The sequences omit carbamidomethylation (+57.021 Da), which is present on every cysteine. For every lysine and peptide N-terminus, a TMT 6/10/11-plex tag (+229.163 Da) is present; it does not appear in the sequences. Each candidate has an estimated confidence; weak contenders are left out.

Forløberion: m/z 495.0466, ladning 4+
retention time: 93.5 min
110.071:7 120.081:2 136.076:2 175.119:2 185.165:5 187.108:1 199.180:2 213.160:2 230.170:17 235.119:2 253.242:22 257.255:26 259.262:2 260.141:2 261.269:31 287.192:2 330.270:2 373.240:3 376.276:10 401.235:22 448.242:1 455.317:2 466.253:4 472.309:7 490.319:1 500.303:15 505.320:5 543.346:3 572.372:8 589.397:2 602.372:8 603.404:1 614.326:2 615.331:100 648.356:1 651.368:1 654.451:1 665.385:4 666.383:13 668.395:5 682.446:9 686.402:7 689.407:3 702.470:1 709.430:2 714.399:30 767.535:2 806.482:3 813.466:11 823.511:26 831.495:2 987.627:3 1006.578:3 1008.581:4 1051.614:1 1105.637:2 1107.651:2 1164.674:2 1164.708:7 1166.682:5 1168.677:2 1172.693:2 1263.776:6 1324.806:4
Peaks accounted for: 615.331: b4; 714.399: b5; 823.511: y5; 401.235: b2; 230.170: whole tag; 500.303: b3; 813.466: b6; 376.276: y1; 572.372: y3-NH3; 472.309: a3; 110.071: Imm-H; 1164.708: y8; 686.402: a5; 1263.776: y9; 185.165: int(VI-CO); 806.482: y5-NH3; 373.240: a2; 235.119: int(PH); 709.430: y4-NH3; 287.192: b1; 589.397: y3; 213.160: int(VI); 448.242: int(PHGR); 1051.614: y7
Suggested sequence: GNVDVVILDPHGRK
Confidence: almost certain
Modifications: only the fixed ones | Molecular formula: C82[13C]8H151N23[15N]2O24 | Calculated mass: 1976.1573 Da | Mass error: +0.0 ppm | Neutral mass: 1976.157 Da

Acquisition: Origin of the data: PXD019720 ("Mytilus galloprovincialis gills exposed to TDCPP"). Organism(s): Mytilus galloprovincialis. Conditions of this sample: run type: fraction series; material: gills; mixed conditions: control, solvent control (acetone) and TDCPP 10 µg/L at 7 and 28 days; extract: high pH reversed-phase peptide fraction; fraction: fraction 5. Proteins were subjected to digestion with trypsin. Acquisition was done on LTQ Orbitrap Elite.